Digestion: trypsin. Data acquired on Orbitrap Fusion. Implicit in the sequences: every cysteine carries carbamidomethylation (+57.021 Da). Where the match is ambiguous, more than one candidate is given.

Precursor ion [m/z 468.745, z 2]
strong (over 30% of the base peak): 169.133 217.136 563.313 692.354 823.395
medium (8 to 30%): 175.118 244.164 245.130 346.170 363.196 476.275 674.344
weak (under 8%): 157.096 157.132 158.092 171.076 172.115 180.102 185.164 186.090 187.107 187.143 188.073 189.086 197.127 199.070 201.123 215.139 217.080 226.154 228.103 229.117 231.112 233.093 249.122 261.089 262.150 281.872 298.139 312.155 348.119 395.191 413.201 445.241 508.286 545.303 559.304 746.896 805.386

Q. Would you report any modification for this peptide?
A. No, none to report.

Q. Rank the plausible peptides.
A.
* LMESLTSR	confident

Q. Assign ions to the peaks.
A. 175.118 [y1], 262.150 [y2], 363.196 [y3], 476.275 [y4], 563.313 [y5], 692.354 [y6], 823.395 [y7], 245.130 [b2], 158.092 [y1-NH3], 346.170 [y3-NH3], 545.303 [y5-H2O], 674.344 [y6-H2O], 805.386 [y7-H2O], 217.136 [a2], 171.076 [internal-TS-H2O], 187.143 [internal-LT-CO], 189.086 [internal-TS], 197.127 [internal-LT-H2O], 199.070 [internal-ES-H2O], 201.123 [internal-SL], 215.139 [internal-LT], 217.080 [internal-ES], 233.093 [internal-ME-CO], 261.089 [internal-ME], 348.119 [internal-MES]

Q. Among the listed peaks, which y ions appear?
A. y1, y2, y3, y4, y5, y6 and y7.